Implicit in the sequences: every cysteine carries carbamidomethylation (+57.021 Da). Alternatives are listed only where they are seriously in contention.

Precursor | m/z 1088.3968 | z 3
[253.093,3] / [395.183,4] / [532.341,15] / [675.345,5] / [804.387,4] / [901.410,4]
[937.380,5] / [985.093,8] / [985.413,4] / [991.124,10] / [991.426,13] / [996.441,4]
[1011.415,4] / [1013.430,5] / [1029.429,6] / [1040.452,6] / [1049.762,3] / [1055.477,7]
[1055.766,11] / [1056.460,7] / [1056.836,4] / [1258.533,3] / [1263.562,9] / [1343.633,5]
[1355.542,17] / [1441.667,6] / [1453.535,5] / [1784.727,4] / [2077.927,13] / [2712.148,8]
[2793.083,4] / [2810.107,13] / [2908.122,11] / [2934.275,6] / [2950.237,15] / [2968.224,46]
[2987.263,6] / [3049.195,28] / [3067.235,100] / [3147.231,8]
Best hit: WAHDKFS(ph)GEEGEIEDDES(ph)GT(ph)ENREEK (75%)
Precursor neutral mass: 3262.169 Da
Fragment matches:
395.183	b3
675.345	y5
804.387	y6
985.413	y7
1040.452	b9-H3PO4
1453.535	b12
2908.122	y24-H3PO4

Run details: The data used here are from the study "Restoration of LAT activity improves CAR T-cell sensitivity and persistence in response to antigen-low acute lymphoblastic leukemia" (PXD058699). Taxonomy: Homo sapiens. Protease: trypsin. Spectra from Q Exactive HF-X. The software merged each recognised isotope cluster into one peak at charge 1.